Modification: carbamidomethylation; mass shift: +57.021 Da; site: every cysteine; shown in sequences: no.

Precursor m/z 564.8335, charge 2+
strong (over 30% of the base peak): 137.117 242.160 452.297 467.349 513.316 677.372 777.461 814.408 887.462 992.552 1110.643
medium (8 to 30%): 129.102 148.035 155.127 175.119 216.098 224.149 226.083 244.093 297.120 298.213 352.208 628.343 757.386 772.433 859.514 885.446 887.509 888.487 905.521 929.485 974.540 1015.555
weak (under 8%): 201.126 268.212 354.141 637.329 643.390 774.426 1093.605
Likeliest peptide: K(+8)SQPDLPISK(+8)
Match probability: 0.99
Modifications: a heavy SILAC label on K1 and a heavy SILAC label on K10; Elemental formula: C37[13C]12H85N9[15N]4O16; Calculated mass: 1127.6521 Da; Backbone bonds with an ion: 7 of 9; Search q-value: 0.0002; Order not fixed by the main ion series: P4-L6
What each peak is: y(1) = 155.127 | y(2) = 242.160 | y(4) = 452.297 | y(7) = 777.461 | y(8) = 905.521 | y(9) = 992.552 | b(2) = 224.149 | b(3) = 352.208 | b(6) = 677.372 | b(7) = 774.426 | b(8) = 887.509 | b(9) = 974.540 | y(1)-H2O = 137.117 | y(8)-NH3 = 888.487 | a(8) = 859.514 | internal IS = 201.126 | internal SQ = 216.098

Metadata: Taxon: Homo sapiens. Sample conditions: strain: Jurkat T cells with heavy-labelled Raji B cells; material: PD-1-OST affinity-purified complexes from cell lysate; extract: Strep-Tactin affinity purification. Proteolysis: trypsin. Instrument = Orbitrap Fusion Lumos. Multiply charged fragments may be listed at their singly charged m/z, since the data were charge-deconvoluted.